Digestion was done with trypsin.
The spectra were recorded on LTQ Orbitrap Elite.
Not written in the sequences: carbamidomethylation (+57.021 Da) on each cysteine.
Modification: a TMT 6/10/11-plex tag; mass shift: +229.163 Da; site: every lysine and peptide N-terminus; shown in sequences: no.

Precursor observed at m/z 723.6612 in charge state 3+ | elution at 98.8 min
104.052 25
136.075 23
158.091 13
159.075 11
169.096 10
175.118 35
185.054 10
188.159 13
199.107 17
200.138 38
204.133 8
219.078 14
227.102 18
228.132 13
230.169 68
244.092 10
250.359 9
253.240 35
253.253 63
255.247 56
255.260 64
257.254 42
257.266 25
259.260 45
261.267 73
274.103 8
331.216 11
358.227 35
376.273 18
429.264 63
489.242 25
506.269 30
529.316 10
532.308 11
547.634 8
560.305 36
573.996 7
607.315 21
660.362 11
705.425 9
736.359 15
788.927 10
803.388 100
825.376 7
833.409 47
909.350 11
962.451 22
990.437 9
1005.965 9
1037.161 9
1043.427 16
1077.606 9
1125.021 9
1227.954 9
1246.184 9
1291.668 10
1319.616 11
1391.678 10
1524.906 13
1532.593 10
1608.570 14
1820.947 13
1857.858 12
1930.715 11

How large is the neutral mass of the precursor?
That works out to 2167.962 Da: (m/z − 1.00728) × 3.

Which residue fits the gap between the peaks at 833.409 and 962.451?
They sit 129.042 apart, and that matches glutamate (E) (residue mass 129.043).

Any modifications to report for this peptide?
No modification to report.

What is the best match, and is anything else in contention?
* QAMQDMSADEPETPAYR: 99%

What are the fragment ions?
175.12 y1 | 506.27 y4 | 607.32 y5 | 736.36 y6 | 833.41 y7 | 962.45 y8 | 358.23 b1 | 429.26 b2 | 560.31 b3 | 803.39 b5 | 158.09 y1-NH3 | 489.24 y4-NH3 | 532.31 a3 | 274.10 int SAD | 104.05 imm. M | 136.08 imm. Y | 230.17 cleaved tag

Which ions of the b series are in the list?
b1, b2, b3 and b5.

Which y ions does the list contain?
y1, y4, y5, y6, y7 and y8.